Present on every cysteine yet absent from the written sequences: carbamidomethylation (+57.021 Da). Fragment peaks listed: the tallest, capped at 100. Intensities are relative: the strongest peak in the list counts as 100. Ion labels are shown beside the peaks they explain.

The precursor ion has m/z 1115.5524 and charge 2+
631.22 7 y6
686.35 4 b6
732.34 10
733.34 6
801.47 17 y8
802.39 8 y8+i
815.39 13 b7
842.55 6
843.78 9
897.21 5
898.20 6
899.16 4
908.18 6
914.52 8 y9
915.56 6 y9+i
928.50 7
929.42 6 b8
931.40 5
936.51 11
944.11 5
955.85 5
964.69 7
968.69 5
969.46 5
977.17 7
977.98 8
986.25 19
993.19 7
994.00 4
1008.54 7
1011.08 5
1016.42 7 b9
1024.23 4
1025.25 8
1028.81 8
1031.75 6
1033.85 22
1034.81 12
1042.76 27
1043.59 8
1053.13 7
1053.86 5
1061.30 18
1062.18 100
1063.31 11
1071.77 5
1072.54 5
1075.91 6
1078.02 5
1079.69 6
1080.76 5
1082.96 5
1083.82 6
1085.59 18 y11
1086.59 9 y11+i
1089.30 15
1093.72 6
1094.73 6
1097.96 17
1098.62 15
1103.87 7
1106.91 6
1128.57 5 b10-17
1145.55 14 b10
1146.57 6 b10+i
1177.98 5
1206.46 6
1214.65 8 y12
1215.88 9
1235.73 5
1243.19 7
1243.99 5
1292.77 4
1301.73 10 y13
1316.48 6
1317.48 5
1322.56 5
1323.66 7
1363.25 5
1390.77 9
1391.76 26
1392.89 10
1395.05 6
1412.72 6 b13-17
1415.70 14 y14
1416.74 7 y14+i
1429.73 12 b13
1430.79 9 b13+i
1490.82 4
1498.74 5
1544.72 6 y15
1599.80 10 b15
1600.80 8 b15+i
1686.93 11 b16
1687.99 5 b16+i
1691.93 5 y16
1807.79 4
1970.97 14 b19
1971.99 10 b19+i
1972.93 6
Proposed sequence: VNPIDFENSEGNLGLSNAVLQ - 99%
Mods: none
Elemental formula: C96H152N26O35
Monoisotopic mass: 2229.0913 Da
Precursor error: -0.5 ppm
Explained intensity: 29%
Bond coverage: 11 of 20
Protein match: Adenylosuccinate lyase (purB, P0AB89)
Species: Escherichia coli

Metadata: The sample originates from Escherichia coli. The sample: method: C18 nanoLC, Orbitrap Fusion Lumos, positive mode, DDA CID. Protein cleavage by trypsin. Precursor fragmentation: CID. Fragment m/z values are accurate only to about 0.5.